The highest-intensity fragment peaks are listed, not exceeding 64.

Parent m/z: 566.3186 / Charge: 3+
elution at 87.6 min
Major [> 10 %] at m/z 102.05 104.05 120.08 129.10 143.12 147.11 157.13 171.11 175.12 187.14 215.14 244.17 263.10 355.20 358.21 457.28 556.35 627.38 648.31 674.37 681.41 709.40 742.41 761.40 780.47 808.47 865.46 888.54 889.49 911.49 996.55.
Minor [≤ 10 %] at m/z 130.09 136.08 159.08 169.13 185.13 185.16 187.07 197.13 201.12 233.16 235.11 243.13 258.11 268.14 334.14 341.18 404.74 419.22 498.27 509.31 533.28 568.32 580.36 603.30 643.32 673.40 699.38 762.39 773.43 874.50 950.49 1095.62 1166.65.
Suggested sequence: VGRPVAEVFDAVVNPK
Confidence: secure, 99%
Alternative assignments: none
PTMs: none | Monoisotopic mass: 1695.9308 Da | Error: +1.9 ppm | Bond coverage: 10 of 15
Interpreted peaks: 147.11 y1, 244.17 y2, 358.21 y3, 457.28 y4, 556.35 y5, 627.38 y6, 742.41 y7, 889.49 y8, 580.36 b6, 709.40 b7, 355.20 b7++, 808.47 b8, 404.74 b8++, 130.09 y1-NH3, 341.18 y3-NH3, 129.10 a2, 159.08 int. DA-CO, 169.13 int. PV-CO, 187.07 int. DA, 197.13 int. PV, 235.11 int. FD-CO, 263.10 int. FD, 334.14 int. FDA, 102.05 imm(E), 120.08 imm(F)
Probable co-eluting peptide: LGNTFAVSEVLHGNLK (3+, m/z 566.98): 171.11 b2, 681.41 y6, 780.47 y7, 996.55 y9, 1095.62 y10, 1166.65 y11

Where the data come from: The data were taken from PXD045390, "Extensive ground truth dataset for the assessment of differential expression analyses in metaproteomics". Cleavage enzyme: trypsin. Instrument and fragmentation method: Orbitrap Exploris 480, HCD.